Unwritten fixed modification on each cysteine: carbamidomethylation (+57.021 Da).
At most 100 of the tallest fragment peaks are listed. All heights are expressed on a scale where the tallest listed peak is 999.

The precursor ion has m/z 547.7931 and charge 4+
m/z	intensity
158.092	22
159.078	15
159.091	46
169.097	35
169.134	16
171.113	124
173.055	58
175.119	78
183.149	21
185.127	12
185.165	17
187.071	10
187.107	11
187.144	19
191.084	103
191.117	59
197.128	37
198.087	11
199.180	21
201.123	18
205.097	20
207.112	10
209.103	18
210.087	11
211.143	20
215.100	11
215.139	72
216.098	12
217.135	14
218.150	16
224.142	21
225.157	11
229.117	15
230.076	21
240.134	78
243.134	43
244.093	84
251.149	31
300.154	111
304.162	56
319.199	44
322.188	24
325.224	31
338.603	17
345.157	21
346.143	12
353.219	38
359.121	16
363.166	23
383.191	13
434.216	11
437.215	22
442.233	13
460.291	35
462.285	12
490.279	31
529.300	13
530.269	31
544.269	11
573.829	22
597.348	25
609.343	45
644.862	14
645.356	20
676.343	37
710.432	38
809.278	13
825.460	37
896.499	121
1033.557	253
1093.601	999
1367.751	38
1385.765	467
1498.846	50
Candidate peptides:
  GDAFGLELPAALHADLHTLAR [firm]
Modifications: none
Molecular formula: C98H154N28O29
Precursor neutral mass: 2187.143 Da
Assignments:
158.092	y1-17
173.055	b2
175.119	y1
216.098	a3
240.134	internal-PAA
244.093	b3
300.154	internal-GLE
322.188	internal-ALH
353.219	internal-LPAA
437.215	internal-LHAD
460.291	y4
490.279	internal-PAALH
573.829	y10^2
597.348	y5
609.343	y11^2
644.862	y12^2
710.432	y6
825.460	y7
896.499	y8
1033.557	y9
1367.751	y13-18
1385.765	y13
1498.846	y14

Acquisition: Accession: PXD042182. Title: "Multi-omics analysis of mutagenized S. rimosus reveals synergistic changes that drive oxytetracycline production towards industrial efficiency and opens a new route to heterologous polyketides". The sample was prepared from Streptomyces rimosus subsp. rimosus. Experimental condition: material: cells. The proteins had been digested by trypsin. For these measurements the instrument was Q Exactive HF. Peaks come from MaxQuant's processed lists, in which most multiply charged fragments are given as 1+.